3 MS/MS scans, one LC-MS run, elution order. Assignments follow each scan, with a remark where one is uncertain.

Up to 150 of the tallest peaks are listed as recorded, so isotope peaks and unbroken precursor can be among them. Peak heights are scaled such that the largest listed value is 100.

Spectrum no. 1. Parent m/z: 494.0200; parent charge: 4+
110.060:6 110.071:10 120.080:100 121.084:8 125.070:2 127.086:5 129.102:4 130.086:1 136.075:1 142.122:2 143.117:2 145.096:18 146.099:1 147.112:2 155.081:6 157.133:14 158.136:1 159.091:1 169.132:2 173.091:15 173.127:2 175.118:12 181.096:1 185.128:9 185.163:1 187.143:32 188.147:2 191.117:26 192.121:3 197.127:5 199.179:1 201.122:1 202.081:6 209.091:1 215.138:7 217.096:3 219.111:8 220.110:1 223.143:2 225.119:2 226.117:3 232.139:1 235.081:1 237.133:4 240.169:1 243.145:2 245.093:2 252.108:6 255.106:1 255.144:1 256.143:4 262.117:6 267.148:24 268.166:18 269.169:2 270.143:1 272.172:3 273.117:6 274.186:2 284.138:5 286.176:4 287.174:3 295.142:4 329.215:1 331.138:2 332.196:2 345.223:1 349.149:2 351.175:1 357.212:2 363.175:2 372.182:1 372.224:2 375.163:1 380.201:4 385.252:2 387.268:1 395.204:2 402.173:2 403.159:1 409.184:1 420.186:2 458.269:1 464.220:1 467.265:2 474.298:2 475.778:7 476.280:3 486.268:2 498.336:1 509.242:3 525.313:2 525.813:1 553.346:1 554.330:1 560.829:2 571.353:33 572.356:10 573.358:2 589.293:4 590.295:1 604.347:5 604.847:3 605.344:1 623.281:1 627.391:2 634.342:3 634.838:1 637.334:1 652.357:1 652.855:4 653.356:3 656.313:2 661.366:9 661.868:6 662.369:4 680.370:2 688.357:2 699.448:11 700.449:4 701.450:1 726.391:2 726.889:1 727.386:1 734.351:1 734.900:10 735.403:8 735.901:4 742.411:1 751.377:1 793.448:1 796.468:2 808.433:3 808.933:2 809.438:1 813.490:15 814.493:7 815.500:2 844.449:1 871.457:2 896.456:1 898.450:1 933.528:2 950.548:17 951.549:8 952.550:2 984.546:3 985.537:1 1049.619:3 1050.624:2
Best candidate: ATLAFFNSAVHNKPSLVR via the M+1 peak
Estimated confidence: 0.90
Molecular formula: C90H142N26O24
Protein: Cullin-associated NEDD8-dissociated protein 2 (CAND2, O75155)
Neutral mass: 1972.051 Da (M+1 peak)
Interpreted peaks: imm. F = 120.080 | y5 = 571.353 | int(TL-CO) = 187.143 | int(AF-CO) = 191.117 | int(FF-CO) = 267.148 | a2 = 145.096 | b3-H2O = 268.166 | y8 = 950.548 | y7 = 813.490 | b2 = 173.091 | int(LA-CO) = 157.133 | y1 = 175.118 | y6 = 699.448 | y5 iso1 = 572.356 | imm. H = 110.071 | y13++ = 734.900 | int(LA) = 185.128 | y12++ = 661.366 | y13++ iso1 = 735.403 | int(AF) = 219.111 | y8 iso1 = 951.549 | imm. F iso1 = 121.084 | y8++ = 475.778 | int(TL) = 215.138 | y7 iso1 = 814.493 | int(HN) = 252.108 | y12++ iso1 = 661.868 | b2-H2O = 155.081 | int(NS) = 202.081 | int(NSA) = 273.117 | int(FN) = 262.117 | int(TL-H2O) = 197.127 | y11++ = 604.347 | y12++ iso2 = 662.369 | b3 = 286.176 | int(HNK) = 380.201 | y13++ iso2 = 735.901 | int(FF) = 295.142 | y6 iso1 = 700.449 | int(VH) = 237.133 | y12-NH3++ = 652.855 | y11++ iso1 = 604.847 | y9 = 1049.619 | y8++ iso1 = 476.280 | int(AF-CO) iso1 = 192.121 | y17+++ = 634.342 | y12-NH3++ iso1 = 653.356 | y14++ = 808.433 | int(TL-CO) iso1 = 188.147 | y4 = 474.298 | b3-H2O iso1 = 269.169 | y8 iso2 = 952.550 | y14++ iso1 = 808.933 | y13-NH3++ = 726.391 | int(NK) = 243.145 | y7-NH3 = 796.468 | y5 iso2 = 573.358 | int(FNS-H2O) = 331.138 | int(SL-CO) = 173.127 | b5-H2O = 486.268 | y9++ = 525.313 | y8-NH3 = 933.528 | y2 = 274.186 | y9 iso1 = 1050.624 | int(SAVH) = 395.204 | int(FNSA) = 420.186 | int(LAF) = 332.196 | y7 iso2 = 815.500 | int(FNS) = 349.149 | y8-NH3++ = 467.265 | b4 = 357.212 | y10++ = 560.829 | y5-H2O = 553.346 | int(VHN) = 351.175 | y13-NH3++ iso1 = 726.889 | y3 = 387.268 | y5-NH3 = 554.330 | a2 iso1 = 146.099 | int(SL) = 201.122 | int(LA-CO) iso1 = 158.136 | y12-H2O++ = 652.357 | int(NSA-H2O) = 255.106 | int(FFN) = 409.184 | y14++ iso2 = 809.438 | a4 = 329.215 | y13-NH3++ iso2 = 727.386 | y6 iso2 = 701.450 | y11++ iso2 = 605.344 | y9++ iso1 = 525.813

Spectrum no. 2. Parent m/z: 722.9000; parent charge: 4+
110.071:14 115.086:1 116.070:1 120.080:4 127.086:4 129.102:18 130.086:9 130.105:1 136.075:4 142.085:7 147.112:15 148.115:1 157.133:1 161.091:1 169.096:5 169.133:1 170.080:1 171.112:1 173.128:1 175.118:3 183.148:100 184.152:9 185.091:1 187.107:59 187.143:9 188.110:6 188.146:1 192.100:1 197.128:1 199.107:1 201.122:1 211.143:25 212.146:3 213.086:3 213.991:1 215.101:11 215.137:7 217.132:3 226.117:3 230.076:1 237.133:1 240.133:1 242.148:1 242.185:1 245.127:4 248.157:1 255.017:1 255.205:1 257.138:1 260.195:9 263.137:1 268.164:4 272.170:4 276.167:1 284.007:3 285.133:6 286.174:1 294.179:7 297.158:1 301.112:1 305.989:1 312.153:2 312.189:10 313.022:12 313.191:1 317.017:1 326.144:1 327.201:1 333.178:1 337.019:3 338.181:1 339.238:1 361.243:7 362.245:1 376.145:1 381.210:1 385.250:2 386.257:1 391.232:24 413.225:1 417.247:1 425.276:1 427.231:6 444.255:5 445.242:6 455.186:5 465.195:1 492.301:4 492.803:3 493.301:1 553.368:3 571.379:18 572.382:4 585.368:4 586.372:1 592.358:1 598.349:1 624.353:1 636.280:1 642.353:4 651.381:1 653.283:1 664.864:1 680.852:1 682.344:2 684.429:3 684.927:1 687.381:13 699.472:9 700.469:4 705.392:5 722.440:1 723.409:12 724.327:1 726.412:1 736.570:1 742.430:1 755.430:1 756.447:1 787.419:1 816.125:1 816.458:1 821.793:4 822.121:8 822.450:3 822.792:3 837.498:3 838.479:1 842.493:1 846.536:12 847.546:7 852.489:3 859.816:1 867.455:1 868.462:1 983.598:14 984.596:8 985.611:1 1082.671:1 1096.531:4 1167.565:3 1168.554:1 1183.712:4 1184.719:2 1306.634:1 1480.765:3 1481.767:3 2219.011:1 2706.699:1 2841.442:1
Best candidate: DVPITSVRPTPQN[Deamidated]DAITVHFKPITLK
Estimated confidence: 0.45
Alternatives: DVPITSVRPTPQ[Deamidated]NDAITVHFKPITLK 0.35; DVPITSVRPTPQNDAITVHFKPITLK via the M+1 peak 0.20
Protein: Transmembrane protein 131 (TMEM131, Q92545)
Neutral mass: 2887.571 Da
Interpreted peaks (top candidate): a2 = 187.107 | y5 = 571.379 | y1-H2O = 129.102 | y1 = 147.112 | y8 = 983.598 | imm. H = 110.071 | y7 = 846.536 | b2 = 215.101 | int(PIT) = 312.189 | y6 = 699.472 | y1-NH3 = 130.086 | y2 = 260.195 | y22+++ = 822.121 | y8 iso1 = 984.596 | y3 = 361.243 | y7 iso1 = 847.546 | int(PIT-H2O) = 294.179 | a2 iso1 = 188.110 | int(TSVR) = 444.255 | int(AIT-H2O) = 268.164 | y10 = 1183.712 | imm. F = 120.080 | y5 iso1 = 572.382 | y8++ = 492.301 | y6 iso1 = 700.469 | y22+++ iso2 = 822.792 | y8++ iso1 = 492.803 | y5-H2O = 553.368 | y22+++ iso1 = 822.450 | b3 = 312.153 | y10 iso1 = 1184.719 | y9 = 1082.671 | int(TVH) = 338.181 | y2-H2O = 242.185 | int(PIT) iso1 = 313.191 | y23+++ = 859.816 | int(AIT) = 286.174 | int(PITL) = 425.276 | y3 iso1 = 362.245 | int(HFK) = 413.225 | y10++ = 592.358 | int(KPI) = 339.238 | y1-H2O iso1 = 130.105 | y1 iso1 = 148.115 | y8++ iso2 = 493.301

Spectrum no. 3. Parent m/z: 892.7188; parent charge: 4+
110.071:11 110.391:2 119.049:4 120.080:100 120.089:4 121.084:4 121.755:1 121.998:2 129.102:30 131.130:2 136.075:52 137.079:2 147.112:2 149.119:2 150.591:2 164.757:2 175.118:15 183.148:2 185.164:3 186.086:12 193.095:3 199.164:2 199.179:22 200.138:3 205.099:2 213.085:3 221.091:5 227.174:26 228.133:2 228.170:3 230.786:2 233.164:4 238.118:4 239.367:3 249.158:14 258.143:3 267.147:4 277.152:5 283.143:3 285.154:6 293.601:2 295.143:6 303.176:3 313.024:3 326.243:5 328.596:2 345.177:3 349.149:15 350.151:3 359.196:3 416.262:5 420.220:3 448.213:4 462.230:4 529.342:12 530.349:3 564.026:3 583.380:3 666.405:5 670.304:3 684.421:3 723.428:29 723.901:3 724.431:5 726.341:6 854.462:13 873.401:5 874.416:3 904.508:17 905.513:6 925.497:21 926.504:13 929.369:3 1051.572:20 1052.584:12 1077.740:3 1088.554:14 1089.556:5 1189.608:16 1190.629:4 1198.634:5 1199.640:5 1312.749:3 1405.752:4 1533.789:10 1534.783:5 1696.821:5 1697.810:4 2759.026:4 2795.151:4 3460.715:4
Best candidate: ILVKETGYFFIYGQVLYTDKTYAMGHLIQR
Estimated confidence: 0.99
Molecular formula: C169H255N39O44S
Protein: Tumor necrosis factor ligand superfamily member 13B (TNFSF13B, Q9Y275)
Neutral mass: 3566.846 Da
Interpreted peaks: imm. F = 120.080 | imm. Y = 136.075 | y6 = 723.428 | b2 = 227.174 | a2 = 199.179 | y8 = 925.497 | b9 = 1051.572 | b8 = 904.508 | y10 = 1189.608 | y1 = 175.118 | int(YGQ) = 349.149 | int(IY-CO) = 249.158 | y9 = 1088.554 | y7 = 854.462 | y8 iso1 = 926.504 | y4 = 529.342 | int(GQ) = 186.086 | b9 iso1 = 1052.584 | imm. H = 110.071 | y13 = 1533.789 | b8 iso1 = 905.513 | int(GQV) = 285.154 | int(FF) = 295.143 | y9 iso1 = 1089.556 | y14 = 1696.821 | b10 iso1 = 1199.640 | int(GY) = 221.091 | y3 = 416.262 | y5 = 666.405 | y6 iso1 = 724.431 | b10 = 1198.634 | b3 = 326.243 | y13 iso1 = 1534.783 | int(IY) = 277.152 | int(IYGQ) = 462.230 | imm. F iso1 = 121.084 | int(FF-CO) = 267.147 | int(YGQV) = 448.213 | int(YGQ) iso1 = 350.151 | int(QV-CO) = 200.138 | b6 = 684.421 | b5 = 583.380 | y4 iso1 = 530.349 | y2 = 303.176 | int(GY-CO) = 193.095 | int(VK) = 228.170 | int(KE) = 258.143 | int(TDK) = 345.177 | imm. Y iso1 = 137.079 | int(QV) = 228.133

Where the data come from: Biological source: Homo sapiens. Enzymatic digestion was performed using trypsin. The fragmentation method was HCD.